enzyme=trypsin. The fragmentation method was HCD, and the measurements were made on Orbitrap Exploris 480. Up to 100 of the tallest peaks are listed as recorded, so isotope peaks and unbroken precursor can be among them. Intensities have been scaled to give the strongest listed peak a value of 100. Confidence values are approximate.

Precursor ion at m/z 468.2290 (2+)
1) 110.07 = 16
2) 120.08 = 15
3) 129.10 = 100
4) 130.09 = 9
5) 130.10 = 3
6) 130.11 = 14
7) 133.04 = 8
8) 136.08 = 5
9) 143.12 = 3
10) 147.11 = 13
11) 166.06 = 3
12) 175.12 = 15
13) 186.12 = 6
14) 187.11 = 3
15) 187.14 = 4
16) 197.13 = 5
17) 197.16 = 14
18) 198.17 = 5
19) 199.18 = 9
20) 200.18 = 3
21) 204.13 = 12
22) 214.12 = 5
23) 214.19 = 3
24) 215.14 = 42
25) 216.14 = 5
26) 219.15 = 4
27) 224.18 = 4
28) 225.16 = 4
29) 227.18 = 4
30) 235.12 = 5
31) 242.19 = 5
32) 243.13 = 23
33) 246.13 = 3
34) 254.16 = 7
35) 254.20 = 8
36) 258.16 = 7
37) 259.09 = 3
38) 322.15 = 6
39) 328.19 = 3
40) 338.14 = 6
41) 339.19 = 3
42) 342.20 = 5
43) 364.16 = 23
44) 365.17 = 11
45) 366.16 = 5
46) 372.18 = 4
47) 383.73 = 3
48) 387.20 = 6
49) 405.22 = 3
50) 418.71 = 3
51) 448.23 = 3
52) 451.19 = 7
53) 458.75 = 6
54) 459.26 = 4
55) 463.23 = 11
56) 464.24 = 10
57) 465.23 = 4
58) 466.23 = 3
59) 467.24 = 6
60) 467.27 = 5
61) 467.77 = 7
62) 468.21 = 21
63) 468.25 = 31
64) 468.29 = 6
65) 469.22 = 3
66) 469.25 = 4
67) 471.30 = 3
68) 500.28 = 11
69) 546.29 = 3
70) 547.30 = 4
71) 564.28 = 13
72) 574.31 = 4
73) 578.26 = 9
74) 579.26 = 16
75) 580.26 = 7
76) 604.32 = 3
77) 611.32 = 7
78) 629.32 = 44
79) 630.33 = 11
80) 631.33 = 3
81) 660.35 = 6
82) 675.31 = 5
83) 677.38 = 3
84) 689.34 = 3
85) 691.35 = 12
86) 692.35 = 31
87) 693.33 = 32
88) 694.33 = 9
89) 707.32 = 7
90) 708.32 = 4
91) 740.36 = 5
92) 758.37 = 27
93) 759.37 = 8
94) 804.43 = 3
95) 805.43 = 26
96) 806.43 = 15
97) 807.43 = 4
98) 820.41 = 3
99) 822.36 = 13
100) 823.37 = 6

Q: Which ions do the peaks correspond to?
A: 175.12 = y1; 322.15 = y2; 451.19 = y3; 564.28 = y4; 693.33 = y5; 822.36 = y6; 243.13 = b2; 372.18 = b3; 258.16 = y2-CH4SO; 387.20 = y3-CH4SO; 500.28 = y4-CH4SO; 629.32 = y5-CH4SO; 675.31 = y5-H2O; 758.37 = y6-CH4SO; 215.14 = a2; 216.14 = a2 M+1; 630.33 = y5-CH4SO M+1; 631.33 = y5-CH4SO M+2; 694.33 = y5 M+1; 759.37 = y6-CH4SO M+1; 823.37 = y6 M+1

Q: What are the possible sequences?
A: LEELEM(+15.99)R
Confidence: almost certain

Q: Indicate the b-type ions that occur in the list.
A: b2 and b3.

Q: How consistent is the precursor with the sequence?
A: Calc. m/z 468.2288, error +0.5 ppm.

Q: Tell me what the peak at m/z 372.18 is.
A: Ion: b3. m/z: 372.18. Corresponds to the first 3 residues (LEE), charge 1+.

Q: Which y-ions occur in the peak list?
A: y1, y2, y3, y4, y5 and y6.